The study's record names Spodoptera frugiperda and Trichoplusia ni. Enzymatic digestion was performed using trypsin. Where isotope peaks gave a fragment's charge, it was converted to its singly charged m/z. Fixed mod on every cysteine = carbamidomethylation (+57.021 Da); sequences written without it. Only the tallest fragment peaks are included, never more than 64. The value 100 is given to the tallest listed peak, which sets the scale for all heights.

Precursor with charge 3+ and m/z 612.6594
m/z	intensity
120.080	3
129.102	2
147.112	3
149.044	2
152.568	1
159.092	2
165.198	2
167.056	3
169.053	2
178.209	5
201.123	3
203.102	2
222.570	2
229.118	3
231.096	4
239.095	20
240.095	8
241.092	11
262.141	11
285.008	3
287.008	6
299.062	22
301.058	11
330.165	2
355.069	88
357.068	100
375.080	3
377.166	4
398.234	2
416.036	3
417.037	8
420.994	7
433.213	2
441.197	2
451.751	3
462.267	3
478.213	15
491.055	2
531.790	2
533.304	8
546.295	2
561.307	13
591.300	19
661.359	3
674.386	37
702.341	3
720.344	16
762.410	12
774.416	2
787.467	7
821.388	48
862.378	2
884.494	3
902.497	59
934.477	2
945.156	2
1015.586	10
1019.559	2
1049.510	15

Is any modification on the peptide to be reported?
Yes, namely deamidation on N14.

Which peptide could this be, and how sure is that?
KPATYLLDITELTN[+0.9840]DK (confident, 99%)

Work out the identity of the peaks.
147.11 = y1 | 262.14 = y2 | 377.17 = y3 | 478.21 = y4 | 591.30 = y5 | 720.34 = y6 | 821.39 = y7 | 934.48 = y8 | 1049.51 = y9 | 398.23 = b4 | 561.31 = b5 | 674.39 = b6 | 787.47 = b7 | 902.50 = b8 | 451.75 = b8^2 | 1015.59 = b9 | 129.10 = y1-18 | 231.10 = y4-17^2 | 702.34 = y6-18 | 884.49 = b8-18 | 201.12 = internal-LD-28 | 229.12 = internal-LD | 330.17 = internal-DIT | 546.30 = internal-PATYL

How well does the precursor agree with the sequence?
Expected m/z 612.6594; deviation 0.0 ppm.